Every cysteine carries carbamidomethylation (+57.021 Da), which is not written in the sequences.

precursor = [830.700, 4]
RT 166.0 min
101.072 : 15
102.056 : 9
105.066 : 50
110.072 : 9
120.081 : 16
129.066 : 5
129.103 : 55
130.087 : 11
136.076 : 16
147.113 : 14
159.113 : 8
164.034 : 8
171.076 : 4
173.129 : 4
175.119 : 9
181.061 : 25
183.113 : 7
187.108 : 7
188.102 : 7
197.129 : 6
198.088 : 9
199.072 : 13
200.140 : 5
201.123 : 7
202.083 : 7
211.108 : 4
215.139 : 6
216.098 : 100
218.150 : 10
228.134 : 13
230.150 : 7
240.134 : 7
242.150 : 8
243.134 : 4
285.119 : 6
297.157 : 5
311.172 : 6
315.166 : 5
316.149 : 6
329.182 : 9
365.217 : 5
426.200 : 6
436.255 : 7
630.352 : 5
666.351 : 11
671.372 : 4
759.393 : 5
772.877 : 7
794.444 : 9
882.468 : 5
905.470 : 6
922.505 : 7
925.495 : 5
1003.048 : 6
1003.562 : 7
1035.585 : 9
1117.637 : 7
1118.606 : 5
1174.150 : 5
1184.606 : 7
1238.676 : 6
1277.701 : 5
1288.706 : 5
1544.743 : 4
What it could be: {"SQLNSQSVEITKLQTEKQELLQKTEAFAK": "99%"}
Monoisotopic mass: 3318.7671 Da | Intensity explained: 70% | From protein: General vesicular transport factor p115 (USO1, O60763) | Protein positions: 799-827 | Species: Homo sapiens | Precursor neutral mass: 3318.771 Da | Order taken from the database: S1-Q2, N4-V8, T11-K12, L13-Q14, T15-Q18, E19-L20, T24-E25
Fragment annotation:
101.072 imm(Q)
102.056 imm(E)
120.081 imm(F)
129.103 y1-H2O
130.087 y1-NH3
147.113 y1
159.113 int. SV-CO
183.113 y3^2+
187.108 int. SV
188.102 a2
197.129 int. IT-H2O
198.088 b2-H2O
199.072 b2-NH3
200.140 y2-H2O
201.123 y2-NH3
202.083 int. NS
215.139 int. IT
216.098 b2
218.150 y2
228.134 int. LN
230.150 int. TK
242.150 int. QL
243.134 int. EI
297.157 int. LNS-H2O
311.172 b3-H2O
315.166 int. LNS
316.149 int. SVE
329.182 b3
365.217 y3
426.200 b4-NH3
436.255 y4
630.352 y11-H2O^2+
666.351 y6
794.444 y7
882.468 y15^2+
905.470 y8-NH3
922.505 y8
1003.048 y17^2+
1035.585 y9
1117.637 y19^2+
1174.150 y20^2+
1238.676 y21^2+
1277.701 y11

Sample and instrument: The sample was taken from Homo sapiens. Sample conditions: material: peripheral blood mononuclear cells; treatment: inflammatory stimulation; extract: cytoplasmic protein fraction; method: Q Exactive, shotgun LC-MS/MS. The digesting enzyme was trypsin. Fragmented by HCD.